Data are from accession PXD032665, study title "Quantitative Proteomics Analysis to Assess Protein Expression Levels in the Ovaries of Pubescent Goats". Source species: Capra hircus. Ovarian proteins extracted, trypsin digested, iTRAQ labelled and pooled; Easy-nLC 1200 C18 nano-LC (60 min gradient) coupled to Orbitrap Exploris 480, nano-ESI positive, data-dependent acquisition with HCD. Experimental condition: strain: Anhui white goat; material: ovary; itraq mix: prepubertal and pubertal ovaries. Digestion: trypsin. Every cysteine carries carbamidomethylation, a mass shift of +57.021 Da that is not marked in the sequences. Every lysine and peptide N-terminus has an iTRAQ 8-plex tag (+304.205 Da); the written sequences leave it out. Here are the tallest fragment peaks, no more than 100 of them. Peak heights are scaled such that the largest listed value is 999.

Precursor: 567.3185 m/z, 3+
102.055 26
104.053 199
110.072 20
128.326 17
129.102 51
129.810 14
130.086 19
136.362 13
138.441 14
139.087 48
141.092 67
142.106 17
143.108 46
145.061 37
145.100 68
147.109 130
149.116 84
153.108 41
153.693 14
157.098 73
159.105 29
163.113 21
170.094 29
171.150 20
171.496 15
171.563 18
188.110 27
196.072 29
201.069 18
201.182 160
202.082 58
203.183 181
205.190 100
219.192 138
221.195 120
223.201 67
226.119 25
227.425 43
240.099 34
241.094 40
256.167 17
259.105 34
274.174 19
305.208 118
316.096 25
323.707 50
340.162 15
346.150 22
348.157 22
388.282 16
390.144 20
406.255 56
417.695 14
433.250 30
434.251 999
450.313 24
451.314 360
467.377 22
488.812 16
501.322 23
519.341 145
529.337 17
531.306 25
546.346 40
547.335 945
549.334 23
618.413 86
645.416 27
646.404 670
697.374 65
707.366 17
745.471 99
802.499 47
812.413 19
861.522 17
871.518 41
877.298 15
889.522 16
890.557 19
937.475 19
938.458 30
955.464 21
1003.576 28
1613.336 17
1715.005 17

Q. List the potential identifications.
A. EIVVGSNMDK (almost certain, 99%)

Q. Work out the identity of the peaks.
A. {"y_1": 451.314, "y_3": 697.374, "y_6": 955.464, "b_1": 434.251, "b_2": 547.335, "b_3": 646.404, "b_4": 745.471, "b_5": 802.499, "b_6": 889.522, "b_7": 1003.576, "y_6-H2O": 937.475, "y_6-NH3": 938.458, "b_6-H2O": 871.518, "a_1": 406.255, "a_2": 519.341, "a_3": 618.413, "a_6": 861.522, "GS internal": 145.061, "SN internal": 202.082, "GSNM internal": 390.144, "immonium E": 102.055, "immonium M": 104.053, "whole tag": 305.208}

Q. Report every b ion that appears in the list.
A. b1, b2, b3, b4, b5, b6 and b7.

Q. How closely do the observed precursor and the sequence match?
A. Calculation gives m/z 567.3218, hence an error of -5.8 ppm.

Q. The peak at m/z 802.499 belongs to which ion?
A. It is b_5 at m/z 802.499: the first 5 residues (EIVVG), charge 1+.